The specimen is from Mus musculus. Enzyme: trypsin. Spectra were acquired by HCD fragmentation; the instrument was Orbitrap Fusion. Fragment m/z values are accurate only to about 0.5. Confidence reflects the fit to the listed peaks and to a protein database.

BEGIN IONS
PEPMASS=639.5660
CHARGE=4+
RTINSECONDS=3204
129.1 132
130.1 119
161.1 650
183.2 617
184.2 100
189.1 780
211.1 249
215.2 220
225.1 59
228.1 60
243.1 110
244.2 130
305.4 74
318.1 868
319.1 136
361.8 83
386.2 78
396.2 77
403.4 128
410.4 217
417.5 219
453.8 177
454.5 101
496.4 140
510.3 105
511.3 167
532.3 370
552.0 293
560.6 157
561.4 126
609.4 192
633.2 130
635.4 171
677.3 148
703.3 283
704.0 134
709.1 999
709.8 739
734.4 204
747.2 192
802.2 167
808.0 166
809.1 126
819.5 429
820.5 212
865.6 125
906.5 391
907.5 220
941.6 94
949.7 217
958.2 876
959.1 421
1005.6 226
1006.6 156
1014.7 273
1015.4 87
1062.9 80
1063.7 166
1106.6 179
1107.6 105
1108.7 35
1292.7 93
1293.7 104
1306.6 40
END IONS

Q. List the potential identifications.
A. GMELPIGQDGHQWTVSPLHNNPK
Match confidence: confident
Other possibilities: none

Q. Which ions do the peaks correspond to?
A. y19^3 (709.1), y17^2 (958.2), b3 (318.1), b2 (189.1), a2 (161.1), y7 (819.5), y8 (906.5), y18^2 (1014.7), y9 (1005.6), y8 iso1 (907.5), y7^2 (410.4), y7 iso1 (820.5), y5 (609.4), y10 (1106.6), y8^2 (453.8), precursor-18^4 (635.4), y14^2 (808.0), y9 iso1 (1006.6), y1-18 (129.1), y2 (244.2), y15^2 (865.6), b5-18 (510.3), y10 iso1 (1107.6), b9 (941.6), y11 (1292.7), y6^2 (361.8), y19^2 (1062.9), y5^2 (305.4)